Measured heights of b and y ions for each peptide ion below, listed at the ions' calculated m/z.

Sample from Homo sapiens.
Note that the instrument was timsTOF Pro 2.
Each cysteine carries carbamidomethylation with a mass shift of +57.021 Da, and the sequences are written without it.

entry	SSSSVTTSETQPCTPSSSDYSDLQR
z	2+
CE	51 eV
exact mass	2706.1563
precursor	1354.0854
m/e	Abundance	assignment
416.262	451	y3
531.289	999	y4
549.251	575	b6
650.299	601	b7
781.384	486	y6
896.411	424	y7
967.421	645	b10
983.443	760	y8
1070.475	690	y9
1095.480	362	b11
1254.560	566	y11
1352.563	557	b13
1355.607	477	y12
1453.611	380	b14
1612.691	495	y14

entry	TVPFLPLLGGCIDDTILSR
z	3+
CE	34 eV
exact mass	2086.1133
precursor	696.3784
m/e	Abundance	assignment
298.176	478	b3
375.235	346	y3
445.245	274	b4
466.756	154	y8++
488.319	274	y4
558.329	439	b5
589.367	571	y5
655.381	439	b6
660.335	697	y12++
704.394	560	y6
765.403	999	y14++
768.465	230	b7
819.421	790	y7
821.945	714	y15++
881.549	373	b8
932.505	796	y8
944.006	801	y17++
995.592	274	b10
1149.557	104	y10
1206.578	187	y11
1432.746	351	y13

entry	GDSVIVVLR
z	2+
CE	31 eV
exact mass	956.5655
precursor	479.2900
m/e	Abundance	assignment
260.088	326	b3
288.203	72	y2
359.156	107	b4
387.271	238	y3
472.240	27	b5
486.340	637	y4
571.309	85	b6
599.424	999	y5
698.492	497	y6
785.524	191	y7
900.551	132	y8

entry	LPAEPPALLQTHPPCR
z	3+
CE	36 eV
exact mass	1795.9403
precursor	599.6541
m/e	Abundance	assignment
432.202	431	y3
529.255	770	y4
645.343	999	y11++
666.314	816	y5
693.869	861	y12++
767.362	578	y6
895.420	486	y7
1008.504	220	y8
1289.678	678	y11

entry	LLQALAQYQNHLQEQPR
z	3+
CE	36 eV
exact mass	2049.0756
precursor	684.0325
m/e	Abundance	assignment
272.172	326	y2
355.234	385	b3
400.230	172	y3
426.271	393	b4
454.241	299	y7++
511.262	248	y8++
529.273	229	y4
539.355	215	b5
575.292	315	y9++
610.392	283	b6
656.823	530	y10++
657.331	205	y5
720.853	374	y11++
738.451	194	b7
756.371	999	y12++
770.416	156	y6
812.913	528	y13++
848.432	622	y14++
901.514	24	b8
907.474	485	y7
912.461	140	y15++
969.003	145	y16++
1021.517	312	y8
1149.576	237	y9
1312.639	199	y10
1511.735	92	y12

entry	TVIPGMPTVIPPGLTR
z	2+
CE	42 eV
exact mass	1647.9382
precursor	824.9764
m/e	Abundance	assignment
201.123	263	b2
314.207	246	b3
389.251	260	y3
411.260	527	b4
599.322	175	b6
640.378	554	y6
696.375	253	b7
753.462	250	y7
797.423	192	b8
852.530	226	y8
896.491	116	b9
953.578	178	y9
1009.575	164	b10
1050.631	999	y10
1181.671	137	y11
1335.745	229	y13

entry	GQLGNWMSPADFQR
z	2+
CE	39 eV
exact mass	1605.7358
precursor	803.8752
m/e	Abundance	assignment
356.193	134	b4
450.246	451	y3
470.236	157	b5
565.273	194	y4
636.310	190	y5
656.315	456	b6
733.363	872	y6
787.356	268	b7
820.395	999	y7
874.388	278	b8
951.435	899	y8
1042.477	127	b10
1137.515	194	y9
1157.504	178	b11
1251.557	106	y10
1308.579	125	y11
1421.663	102	y12

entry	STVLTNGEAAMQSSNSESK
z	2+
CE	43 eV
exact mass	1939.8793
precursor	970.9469
m/e	Abundance	assignment
288.155	999	b3
363.187	819	y3
564.262	477	y5
616.330	567	b6
673.352	252	b7
738.326	396	y7
802.394	441	b8
866.385	585	y8
873.431	189	b9
944.468	684	b10
997.425	450	y9
1068.463	198	y10
1139.500	468	y11
1268.542	414	y12
1325.564	405	y13
1540.654	279	y15

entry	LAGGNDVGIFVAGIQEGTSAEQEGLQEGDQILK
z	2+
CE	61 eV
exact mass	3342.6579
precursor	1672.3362
m/e	Abundance	assignment
616.366	556	y5
627.310	999	b7
673.388	735	y6
684.331	877	b8
797.415	754	b9
802.430	490	y7
930.489	481	y8
944.484	905	b10
1043.552	368	b11
1100.595	622	y10
1114.589	698	b12
1171.611	339	b13
1229.637	254	y11
1412.753	622	b15

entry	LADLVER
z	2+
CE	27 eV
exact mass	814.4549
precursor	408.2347
m/e	Abundance	assignment
300.155	598	b3
304.162	481	y2
403.230	432	y3
516.314	765	y4
631.341	863	y5
702.378	999	y6

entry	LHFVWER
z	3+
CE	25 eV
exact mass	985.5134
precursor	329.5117
m/e	Abundance	assignment
251.150	792	b2
304.162	999	y2
398.219	845	b3
490.241	999	y3
589.309	569	y4
736.378	530	y5

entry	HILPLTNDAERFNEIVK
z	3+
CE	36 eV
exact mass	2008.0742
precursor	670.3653
m/e	Abundance	assignment
246.181	520	y2
251.150	316	b2
359.265	301	y3
364.234	869	b3
574.371	305	b5
718.362	212	y12++
749.419	171	y6
761.394	431	b13++
774.904	487	y13++
823.431	999	y14++
825.915	252	b14++
879.973	505	y15++
882.457	245	b15++
904.489	245	b8
905.520	204	y7
931.992	442	b16++
936.515	958	y16++
975.526	33	b9
1105.600	93	y9
1220.627	204	y10
1435.718	78	y12

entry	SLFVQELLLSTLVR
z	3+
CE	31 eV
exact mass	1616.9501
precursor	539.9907
m/e	Abundance	assignment
348.192	408	b3
387.271	310	y3
488.319	321	y4
575.319	179	b5
575.351	755	y5
688.435	999	y6
704.361	204	b6
801.519	500	y7
817.445	102	b7
914.603	171	y8
930.529	259	b8
1043.646	230	y9
1171.704	317	y10